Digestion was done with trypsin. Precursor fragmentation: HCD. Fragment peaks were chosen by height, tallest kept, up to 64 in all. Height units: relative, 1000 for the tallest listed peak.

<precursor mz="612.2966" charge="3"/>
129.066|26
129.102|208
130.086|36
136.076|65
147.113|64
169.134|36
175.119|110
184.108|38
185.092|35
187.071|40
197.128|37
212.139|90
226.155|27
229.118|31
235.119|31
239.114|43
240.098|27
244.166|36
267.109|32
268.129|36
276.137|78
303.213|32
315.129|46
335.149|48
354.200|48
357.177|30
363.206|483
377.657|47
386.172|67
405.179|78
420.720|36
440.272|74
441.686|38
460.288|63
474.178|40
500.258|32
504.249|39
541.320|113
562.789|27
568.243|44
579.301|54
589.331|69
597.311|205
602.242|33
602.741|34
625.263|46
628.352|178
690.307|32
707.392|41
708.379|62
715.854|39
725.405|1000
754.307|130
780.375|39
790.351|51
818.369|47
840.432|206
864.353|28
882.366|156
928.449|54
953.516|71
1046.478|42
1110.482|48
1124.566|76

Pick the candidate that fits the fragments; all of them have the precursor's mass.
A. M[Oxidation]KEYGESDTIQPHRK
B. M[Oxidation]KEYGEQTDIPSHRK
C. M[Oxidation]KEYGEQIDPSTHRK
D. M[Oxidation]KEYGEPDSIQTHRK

(C)
b and y ions that find a matching peak: 11 for A, 14 for B, 21 for C and 12 for D.

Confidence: firm, 99%
Peak assignments: 129.102: y1-H2O; 130.086: y1-NH3; 136.076: imm(Y); 147.113: y1; 185.092: PS internal; 187.071: GE internal; 212.139: b2-CH4SO; 229.118: ID internal; 239.114: TH internal; 276.137: b2; 303.213: y2; 315.129: GEQ internal; 354.200: y6-H2O++; 357.177: QID internal; 363.206: y6++; 377.657: b6++; 405.179: b3; 420.720: y7++; 440.272: y3; 441.686: b7++; 541.320: y4; 568.243: b4; 579.301: PSTHR internal; 625.263: b5; 628.352: y5; 690.307: b6-CH4SO; 707.392: y6-H2O; 708.379: y6-NH3; 715.854: y12++; 725.405: y6; 754.307: b6; 780.375: y13++; 818.369: b7-CH4SO; 840.432: y7; 864.353: b7-H2O; 882.366: b7; 953.516: y8; 1046.478: b9-CH4SO; 1110.482: b9